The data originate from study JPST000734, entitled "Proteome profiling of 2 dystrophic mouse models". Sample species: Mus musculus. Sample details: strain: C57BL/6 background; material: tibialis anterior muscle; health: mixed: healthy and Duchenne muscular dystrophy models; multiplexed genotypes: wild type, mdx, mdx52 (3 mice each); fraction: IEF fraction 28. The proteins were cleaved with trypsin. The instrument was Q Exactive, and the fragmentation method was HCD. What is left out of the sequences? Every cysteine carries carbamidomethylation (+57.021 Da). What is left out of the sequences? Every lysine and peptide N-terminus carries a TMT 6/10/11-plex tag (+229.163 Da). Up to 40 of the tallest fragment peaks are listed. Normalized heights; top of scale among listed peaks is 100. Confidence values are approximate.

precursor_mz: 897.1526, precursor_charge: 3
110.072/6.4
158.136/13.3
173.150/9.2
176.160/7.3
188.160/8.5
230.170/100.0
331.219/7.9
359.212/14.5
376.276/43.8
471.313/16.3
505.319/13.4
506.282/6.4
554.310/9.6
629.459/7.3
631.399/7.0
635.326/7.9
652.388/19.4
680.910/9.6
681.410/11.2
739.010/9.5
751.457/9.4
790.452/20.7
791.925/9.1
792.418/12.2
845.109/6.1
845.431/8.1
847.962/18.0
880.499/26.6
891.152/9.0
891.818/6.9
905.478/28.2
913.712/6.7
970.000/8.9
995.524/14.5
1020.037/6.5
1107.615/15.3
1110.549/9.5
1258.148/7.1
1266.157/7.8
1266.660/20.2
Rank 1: EFEKDKDDDEVFEK
Estimated confidence: firm, 99%
Modified residues: only the fixed ones; Precursor error: +2.0 ppm; Intensity explained: 68%; Cleavages seen: 11 of 13; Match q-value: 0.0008; Protein's organism: Mus musculus
Matched peaks:
mz,ion
230.170,cleaved tag
331.219,a1
359.212,b1
376.276,y1
505.319,y2
506.282,b2
554.310,b5(2+)
635.326,b3
652.388,y3
751.457,y4
790.452,b7(2+)
791.925,y9(2+)
847.962,b8(2+)
880.499,y5
891.152,p-18(3+)
905.478,b9(2+)
970.000,b10(2+)
995.524,y6
1107.615,b5
1110.549,y7